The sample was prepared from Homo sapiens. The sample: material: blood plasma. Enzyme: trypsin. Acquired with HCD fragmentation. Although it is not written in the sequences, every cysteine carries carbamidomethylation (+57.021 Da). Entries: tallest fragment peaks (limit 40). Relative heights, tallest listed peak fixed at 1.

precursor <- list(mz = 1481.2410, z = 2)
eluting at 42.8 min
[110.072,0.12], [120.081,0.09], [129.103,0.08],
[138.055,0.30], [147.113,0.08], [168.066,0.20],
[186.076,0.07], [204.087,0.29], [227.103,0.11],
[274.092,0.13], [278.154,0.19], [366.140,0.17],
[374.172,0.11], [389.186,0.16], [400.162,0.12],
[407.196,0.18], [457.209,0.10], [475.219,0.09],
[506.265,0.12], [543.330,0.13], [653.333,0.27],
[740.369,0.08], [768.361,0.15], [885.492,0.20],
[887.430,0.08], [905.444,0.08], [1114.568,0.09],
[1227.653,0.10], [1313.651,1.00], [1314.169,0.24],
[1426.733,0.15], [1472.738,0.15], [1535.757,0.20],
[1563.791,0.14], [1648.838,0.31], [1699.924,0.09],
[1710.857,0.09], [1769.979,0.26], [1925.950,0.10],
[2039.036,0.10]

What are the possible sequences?
FSTPEFTILNTFHIPSFTIDFVEMK (99%)

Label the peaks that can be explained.
y1+	147.11
y2+	278.15
y3+	407.20
y4+	506.27
y5+	653.33
y6+	768.36
y11+	1313.65
y12+	1426.73
y13+	1563.79
y14+	1710.86
y16+	1925.95
y17+	2039.04
b13+	1535.76
b14+	1648.84
y1-H2O+	129.10
y3-H2O+	389.19
b8-H2O+	905.44
precursor-NH3++	1472.74
PE internal	227.10
PEF internal	374.17
TPEF internal	475.22
H immonium	110.07
F immonium	120.08

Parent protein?
Apolipoprotein B-100 (APOB, P04114), residues 2645 to 2669.

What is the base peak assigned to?
m/z 1313.651 is assigned as y11+, that is, the last 11 residues (PSFTIDFVEMK), charge 1+.